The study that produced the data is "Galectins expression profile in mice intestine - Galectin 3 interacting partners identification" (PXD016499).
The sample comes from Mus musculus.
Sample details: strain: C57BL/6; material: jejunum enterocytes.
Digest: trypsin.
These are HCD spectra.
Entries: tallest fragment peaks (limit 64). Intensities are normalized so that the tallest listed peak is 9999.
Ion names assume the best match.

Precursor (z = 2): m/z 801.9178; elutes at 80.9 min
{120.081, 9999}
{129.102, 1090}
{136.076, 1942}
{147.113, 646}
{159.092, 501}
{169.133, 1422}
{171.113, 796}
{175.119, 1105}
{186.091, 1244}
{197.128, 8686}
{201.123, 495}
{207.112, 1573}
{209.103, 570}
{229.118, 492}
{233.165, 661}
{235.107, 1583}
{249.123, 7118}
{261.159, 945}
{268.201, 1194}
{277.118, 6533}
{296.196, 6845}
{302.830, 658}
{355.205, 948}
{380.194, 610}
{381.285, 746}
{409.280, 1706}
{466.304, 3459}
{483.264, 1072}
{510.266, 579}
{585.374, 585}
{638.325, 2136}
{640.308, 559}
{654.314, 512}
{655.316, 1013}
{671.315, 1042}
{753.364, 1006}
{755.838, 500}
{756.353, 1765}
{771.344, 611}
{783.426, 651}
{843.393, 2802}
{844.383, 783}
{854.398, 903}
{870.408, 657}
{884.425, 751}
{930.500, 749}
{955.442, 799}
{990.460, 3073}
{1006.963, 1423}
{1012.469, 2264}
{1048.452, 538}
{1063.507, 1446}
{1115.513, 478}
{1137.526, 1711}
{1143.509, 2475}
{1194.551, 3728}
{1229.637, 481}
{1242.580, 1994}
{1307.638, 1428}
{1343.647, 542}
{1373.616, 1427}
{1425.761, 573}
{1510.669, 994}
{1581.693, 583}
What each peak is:
immonium F 120.081
y1-H2O 129.102
y1 147.113
a2 169.133
internal-LG 171.113
b2 197.128
y2-NH3 201.123
internal-FS-CO 207.112
internal-HA 209.103
internal-FS 235.107
a3 268.201
b3 296.196
y3 355.205
a4 381.285
b4 409.280
b5 466.304
y4 483.264
y12++ 654.314
y6 655.316
y7 756.353
y8 843.393
b9-H2O 930.500
y9 990.460
y10 1137.526
y11 1194.551
y12 1307.638
Interpretation: [+26.0157]-LGVLGFFSTGDQHAK
Confidence in the match: 0.85
Competing matches: none in contention
PTMs: an acetaldehyde adduct on the N-terminus
Calculated monoisotopic mass: 1601.8202 Da
Precursor error: +0.5 ppm
Cleavages seen: 11 of 14
Source protein: Pyrethroid hydrolase Ces2e (Ces2e, Q8BK48)
Organism: Mus musculus
Measured neutral mass: 1601.821 Da